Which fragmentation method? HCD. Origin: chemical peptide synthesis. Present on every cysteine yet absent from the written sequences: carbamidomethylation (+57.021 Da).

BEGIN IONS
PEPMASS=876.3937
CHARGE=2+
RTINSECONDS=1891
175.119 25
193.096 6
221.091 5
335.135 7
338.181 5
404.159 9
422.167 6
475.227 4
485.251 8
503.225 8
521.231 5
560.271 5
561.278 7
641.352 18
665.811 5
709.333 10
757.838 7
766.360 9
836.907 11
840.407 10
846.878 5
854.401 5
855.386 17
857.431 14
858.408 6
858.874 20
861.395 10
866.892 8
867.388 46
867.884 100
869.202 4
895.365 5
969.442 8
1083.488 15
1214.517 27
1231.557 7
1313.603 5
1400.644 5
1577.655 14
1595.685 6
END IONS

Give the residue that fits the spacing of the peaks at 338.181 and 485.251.
For a gap of 147.070, the match is phenylalanine (F), with residue mass 147.068.

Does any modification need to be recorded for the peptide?
Nope.

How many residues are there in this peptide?
Length: 14 residues.

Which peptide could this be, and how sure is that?
GYNSVMNESERFYR
Confidence: 0.99

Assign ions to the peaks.
175.119 y1, 338.181 y2, 485.251 y3, 641.352 y4, 857.431 y6, 1231.557 y9, 665.811 y10++, 709.333 y11++, 766.360 y12++, 221.091 b2, 335.135 b3, 422.167 b4, 521.231 b5, 895.365 b8, 1577.655 b13, 840.407 y6-NH3, 969.442 y7-NH3, 1083.488 y8-NH3, 1214.517 y9-NH3, 1313.603 y10-NH3, 1400.644 y11-NH3, 757.838 y12-NH3++, 404.159 b4-H2O, 503.225 b5-H2O, 193.096 a2, 867.388 parent-H2O++, 867.884 parent-NH3++

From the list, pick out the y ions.
y1, y2, y3, y4, y6, y9, y10, y11 and y12.

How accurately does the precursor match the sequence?
m/z (calc) = 876.3939; error = -0.3 ppm.